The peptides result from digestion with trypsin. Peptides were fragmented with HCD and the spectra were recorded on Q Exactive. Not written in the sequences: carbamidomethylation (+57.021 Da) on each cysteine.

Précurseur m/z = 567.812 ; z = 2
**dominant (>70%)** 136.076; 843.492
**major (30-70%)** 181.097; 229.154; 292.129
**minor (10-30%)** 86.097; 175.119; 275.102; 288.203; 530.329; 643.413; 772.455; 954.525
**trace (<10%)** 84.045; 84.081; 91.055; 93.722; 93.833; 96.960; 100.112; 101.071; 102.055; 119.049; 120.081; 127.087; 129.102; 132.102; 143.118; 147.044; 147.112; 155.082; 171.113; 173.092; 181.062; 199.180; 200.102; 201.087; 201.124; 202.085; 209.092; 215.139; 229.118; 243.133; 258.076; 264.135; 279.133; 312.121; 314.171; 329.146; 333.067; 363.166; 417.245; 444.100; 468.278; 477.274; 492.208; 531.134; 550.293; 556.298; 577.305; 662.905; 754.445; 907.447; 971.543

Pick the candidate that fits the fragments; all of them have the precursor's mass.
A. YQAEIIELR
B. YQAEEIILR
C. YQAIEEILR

Candidate A: YQAEIIELR. Matched b and y ions by option: 11 for A, 9 for B and 8 for C.

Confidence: very strong
Peaks accounted for:
136.08	Y immonium
843.49	y7
292.13	b2
86.10	L/I immonium
772.46	y6
643.41	y5
288.20	y2
275.10	b2-NH3
175.12	y1
530.33	y4
954.53	y8-NH3
477.27	y8-H2O++
363.17	b3
417.25	y3
102.06	E immonium
84.05	E-H2O immonium
101.07	Q immonium
971.54	y8
264.14	a2
314.17	int AEI
492.21	b4
201.09	int AE
243.13	int EI
173.09	int AE-CO
200.10	int QA
215.14	int EI-CO
754.45	y6-H2O
329.15	int QAE